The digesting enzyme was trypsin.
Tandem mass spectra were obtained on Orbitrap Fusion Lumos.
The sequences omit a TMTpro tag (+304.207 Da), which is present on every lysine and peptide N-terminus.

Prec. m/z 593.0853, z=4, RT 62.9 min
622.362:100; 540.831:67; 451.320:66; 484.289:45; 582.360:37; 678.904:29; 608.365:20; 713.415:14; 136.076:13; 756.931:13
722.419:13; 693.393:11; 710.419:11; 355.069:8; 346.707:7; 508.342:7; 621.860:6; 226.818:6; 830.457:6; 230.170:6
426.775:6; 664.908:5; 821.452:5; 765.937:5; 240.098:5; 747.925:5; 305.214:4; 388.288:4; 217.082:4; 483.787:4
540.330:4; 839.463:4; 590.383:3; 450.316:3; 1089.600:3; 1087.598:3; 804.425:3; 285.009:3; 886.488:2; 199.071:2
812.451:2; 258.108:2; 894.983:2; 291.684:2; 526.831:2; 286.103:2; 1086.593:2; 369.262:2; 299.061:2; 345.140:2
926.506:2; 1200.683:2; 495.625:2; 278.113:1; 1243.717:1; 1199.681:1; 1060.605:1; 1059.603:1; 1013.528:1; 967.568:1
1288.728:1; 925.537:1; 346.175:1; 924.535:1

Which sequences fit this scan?
KDDLYLSSEQMK (very strong, 99%)

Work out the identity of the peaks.
| m/z | ion |
|---|---|
| 136.076 | imm Y |
| 199.071 | SE-H2O internal |
| 217.082 | SE internal |
| 240.098 | EQ-H2O internal |
| 258.108 | EQ internal |
| 291.684 | y2++ |
| 305.214 | whole tag |
| 345.140 | SEQ internal |
| 369.262 | b1++ |
| 426.775 | b2++ |
| 451.320 | y1 |
| 484.289 | b3++ |
| 540.831 | b4++ |
| 582.360 | y2 |
| 622.362 | b5++ |
| 678.904 | b6++ |
| 693.393 | y3-NH3 |
| 710.419 | y3 |
| 713.415 | b7-H2O++ |
| 722.419 | b7++ |
| 756.931 | b8-H2O++ |
| 765.937 | b8++ |
| 821.452 | y4-H2O |
| 830.457 | b9++ |
| 839.463 | y4 |
| 967.568 | b3 |
| 1013.528 | y6 |
| 1243.717 | b5 |

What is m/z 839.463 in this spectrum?
m/z 839.463 = y4; the last 4 residues (EQMK), charge 1+.

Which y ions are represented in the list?
y1, y2, y3, y4 and y6.